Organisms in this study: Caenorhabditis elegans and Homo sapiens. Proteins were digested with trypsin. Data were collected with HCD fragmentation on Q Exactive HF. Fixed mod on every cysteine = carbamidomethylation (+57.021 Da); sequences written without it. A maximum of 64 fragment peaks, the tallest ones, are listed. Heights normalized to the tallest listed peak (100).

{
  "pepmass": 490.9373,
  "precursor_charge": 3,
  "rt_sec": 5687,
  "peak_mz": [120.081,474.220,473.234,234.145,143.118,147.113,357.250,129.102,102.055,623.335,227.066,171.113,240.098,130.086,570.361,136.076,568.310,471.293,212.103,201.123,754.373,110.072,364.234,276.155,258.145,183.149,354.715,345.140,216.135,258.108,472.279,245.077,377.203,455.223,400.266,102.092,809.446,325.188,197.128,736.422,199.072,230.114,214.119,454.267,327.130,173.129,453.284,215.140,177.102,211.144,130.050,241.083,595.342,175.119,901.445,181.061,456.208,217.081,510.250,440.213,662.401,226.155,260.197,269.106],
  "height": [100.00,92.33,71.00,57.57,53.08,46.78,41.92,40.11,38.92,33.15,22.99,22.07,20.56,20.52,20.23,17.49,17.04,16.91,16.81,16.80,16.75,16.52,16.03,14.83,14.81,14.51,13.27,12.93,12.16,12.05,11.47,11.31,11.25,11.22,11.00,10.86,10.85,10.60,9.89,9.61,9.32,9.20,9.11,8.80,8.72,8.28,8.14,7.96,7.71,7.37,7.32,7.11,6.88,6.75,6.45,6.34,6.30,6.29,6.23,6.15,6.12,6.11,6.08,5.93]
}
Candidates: {"KPNLDEGFVNPLK": "99%"}
PTMs: none
Elemental formula: C67H107N17O20
Calculated mass: 1469.7878 Da
Explained intensity: 34%
Bonds covered: 9 of 12
Protein match: Large ribosomal subunit protein uL22m (mrpl-22, Q9XX18)
Location: 72-84
Protein's organism: Caenorhabditis elegans
Precursor neutral mass: 1469.790 Da
Residues whose order the peaks leave open: K1-P2, N3-L4, E6-G7
Assigned peaks: 120.081 is immonium F, 147.113 is y1, 357.250 is y3, 129.102 is y1-H2O, 102.055 is immonium E, 130.086 is y1-NH3, 570.361 is y5, 568.310 is b5, 471.293 is y4, 754.373 is b7, 325.188 is PNL internal, 454.267 is y4-NH3, 453.284 is b4, 901.445 is b8, 440.213 is PNLD internal, 226.155 is b2, 260.197 is y2